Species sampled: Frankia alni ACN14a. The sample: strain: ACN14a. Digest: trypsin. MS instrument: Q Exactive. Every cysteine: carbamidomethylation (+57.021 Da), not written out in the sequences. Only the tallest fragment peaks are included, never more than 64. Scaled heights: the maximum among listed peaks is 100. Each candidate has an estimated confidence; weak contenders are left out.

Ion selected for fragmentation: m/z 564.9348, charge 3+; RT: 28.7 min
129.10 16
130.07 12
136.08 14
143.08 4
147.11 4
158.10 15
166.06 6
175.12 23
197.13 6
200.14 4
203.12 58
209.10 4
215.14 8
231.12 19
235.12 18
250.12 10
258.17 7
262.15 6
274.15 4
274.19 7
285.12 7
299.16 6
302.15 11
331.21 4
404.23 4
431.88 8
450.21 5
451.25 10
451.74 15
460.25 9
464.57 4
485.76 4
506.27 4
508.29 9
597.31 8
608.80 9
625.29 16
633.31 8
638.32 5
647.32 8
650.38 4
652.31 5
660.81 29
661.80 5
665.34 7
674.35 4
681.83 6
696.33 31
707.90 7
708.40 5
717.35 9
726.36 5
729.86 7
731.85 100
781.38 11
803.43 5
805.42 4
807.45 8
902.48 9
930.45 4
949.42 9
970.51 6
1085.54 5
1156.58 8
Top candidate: MVAAAGSRPCLEMGSR, probability 0.90
Chemical formula: C67H117N23O22S3 | Theoretical neutral mass: 1691.7906 Da | Mass error: -4.7 ppm | Explained intensity: 46% | Bond coverage: 9 of 15 | Species: Frankia alni | Order not fixed by the main ion series: G6-R8, P9-E12, M13-G14
Peak labels:
143.08	internal-AA
175.12	y1
203.12	a2
231.12	b2
262.15	y2
302.15	b3
450.21	y4
625.29	y11++
660.81	y12++
696.33	y13++
731.85	y14++
781.38	y15++
949.42	y8